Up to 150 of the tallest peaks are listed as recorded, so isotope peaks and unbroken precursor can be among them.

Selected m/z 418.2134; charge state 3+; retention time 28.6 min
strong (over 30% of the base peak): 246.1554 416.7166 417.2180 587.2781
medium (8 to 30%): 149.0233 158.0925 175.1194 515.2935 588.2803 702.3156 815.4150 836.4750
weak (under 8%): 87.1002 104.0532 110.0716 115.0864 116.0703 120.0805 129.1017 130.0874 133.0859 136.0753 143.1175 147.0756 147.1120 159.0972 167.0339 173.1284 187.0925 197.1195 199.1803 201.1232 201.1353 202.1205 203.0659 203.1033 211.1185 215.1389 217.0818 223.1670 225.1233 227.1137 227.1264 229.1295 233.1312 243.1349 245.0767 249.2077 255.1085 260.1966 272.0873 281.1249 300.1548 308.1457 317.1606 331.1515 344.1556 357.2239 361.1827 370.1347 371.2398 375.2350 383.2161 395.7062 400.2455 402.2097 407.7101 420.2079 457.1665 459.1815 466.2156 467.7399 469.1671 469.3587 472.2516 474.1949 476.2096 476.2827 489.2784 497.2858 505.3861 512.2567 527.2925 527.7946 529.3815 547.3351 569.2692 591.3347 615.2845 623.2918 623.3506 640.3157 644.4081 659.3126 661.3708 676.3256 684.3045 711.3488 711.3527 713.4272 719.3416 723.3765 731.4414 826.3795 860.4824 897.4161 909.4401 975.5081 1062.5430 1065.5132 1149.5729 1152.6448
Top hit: IELADAQEHAR
Chance of being right: 99%
Modified residues: none
Elemental formula: C52H85N17O19
Backbone bonds with an ion: 9 of 10
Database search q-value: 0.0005
Measured neutral mass: 1251.618 Da
Labelled peaks: 110.0716 [imm. H], 158.0925 [y1-NH3], 175.1194 [y1], 215.1389 [a2], 225.1233 [b2-H2O], 229.1295 [y2-NH3], 243.1349 [b2], 246.1554 [y2], 300.1548 [int. LAD], 383.2161 [y3], 512.2567 [y4], 623.2918 [y5-NH3], 640.3157 [y5], 711.3527 [y6], 826.3795 [y7], 897.4161 [y8]

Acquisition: Sample conditions: organism: Physcomitrella patens. Proteolysis: trypsin. Instrument used: Q Exactive.